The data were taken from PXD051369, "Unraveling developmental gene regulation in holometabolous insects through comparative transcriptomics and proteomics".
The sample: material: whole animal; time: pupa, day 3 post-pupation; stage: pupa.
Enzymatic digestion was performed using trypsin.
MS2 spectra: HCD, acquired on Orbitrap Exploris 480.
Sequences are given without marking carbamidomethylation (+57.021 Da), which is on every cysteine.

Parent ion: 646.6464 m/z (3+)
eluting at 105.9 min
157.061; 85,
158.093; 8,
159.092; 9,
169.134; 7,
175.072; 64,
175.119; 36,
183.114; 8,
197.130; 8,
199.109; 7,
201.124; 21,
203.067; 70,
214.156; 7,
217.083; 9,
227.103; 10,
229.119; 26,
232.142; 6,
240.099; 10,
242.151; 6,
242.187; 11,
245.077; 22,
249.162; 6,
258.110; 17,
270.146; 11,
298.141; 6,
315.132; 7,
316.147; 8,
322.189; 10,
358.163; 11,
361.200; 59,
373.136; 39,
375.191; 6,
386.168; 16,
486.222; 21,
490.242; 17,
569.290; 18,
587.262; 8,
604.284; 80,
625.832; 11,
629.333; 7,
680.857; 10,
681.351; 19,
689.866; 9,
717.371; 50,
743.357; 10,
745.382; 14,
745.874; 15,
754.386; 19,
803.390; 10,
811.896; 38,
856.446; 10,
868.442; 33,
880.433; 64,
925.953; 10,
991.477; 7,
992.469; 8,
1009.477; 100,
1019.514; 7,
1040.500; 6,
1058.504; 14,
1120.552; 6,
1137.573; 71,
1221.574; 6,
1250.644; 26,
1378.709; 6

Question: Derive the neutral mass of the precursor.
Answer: (m/z − 1.00728) × 3 = 1936.917 Da.

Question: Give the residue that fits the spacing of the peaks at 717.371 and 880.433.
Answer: Here the gap is 163.062, a match for tyrosine (Y) with its residue mass of 163.063.

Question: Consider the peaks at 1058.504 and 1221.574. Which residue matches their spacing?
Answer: The difference is 163.070, which corresponds to tyrosine (Y), residue mass 163.063.

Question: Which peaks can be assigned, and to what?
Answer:
* 158.093 = y1-NH3
* 159.092 = imm(W)
* 175.072 = a2
* 175.119 = y1
* 201.124 = internal-DL-CO
* 203.067 = b2
* 214.156 = internal-QL-CO
* 217.083 = internal-DE-CO
* 229.119 = internal-DL
* 240.099 = internal-EQ-H2O
* 242.151 = internal-QL
* 242.187 = internal-LK
* 245.077 = internal-DE
* 258.110 = internal-EQ
* 298.141 = b3-H2O
* 358.163 = internal-LDE
* 361.200 = y2
* 373.136 = internal-DEQ
* 486.222 = internal-LDEQ
* 490.242 = y3
* 569.290 = y8^2+
* 587.262 = y4-NH3
* 604.284 = y4
* 625.832 = y9^2+
* 680.857 = y10-H2O^2+
* 681.351 = y10-NH3^2+
* 689.866 = y10^2+
* 717.371 = y5
* 745.382 = y11-H2O^2+
* 745.874 = y11-NH3^2+
* 754.386 = y11^2+
* 803.390 = y12-NH3^2+
* 811.896 = y12^2+
* 868.442 = y13^2+
* 880.433 = y6
* 925.953 = y14^2+
* 1009.477 = y7
* 1040.500 = b9-H2O
* 1058.504 = b9
* 1120.552 = y8-NH3
* 1137.573 = y8
* 1221.574 = b10
* 1378.709 = y10

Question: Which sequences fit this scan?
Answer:
1. SDLDEQLKEYINEWR (confidence 99%)

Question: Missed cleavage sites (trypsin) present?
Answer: Uncut after K8; total 1.

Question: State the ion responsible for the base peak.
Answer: The annotation at m/z 1009.477 is y7, which stands for the last 7 residues (EYINEWR), charge 1+.

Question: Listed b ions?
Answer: b2, b9 and b10.

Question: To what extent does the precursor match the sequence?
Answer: A theoretical m/z of 646.6462 puts the error at +0.4 ppm.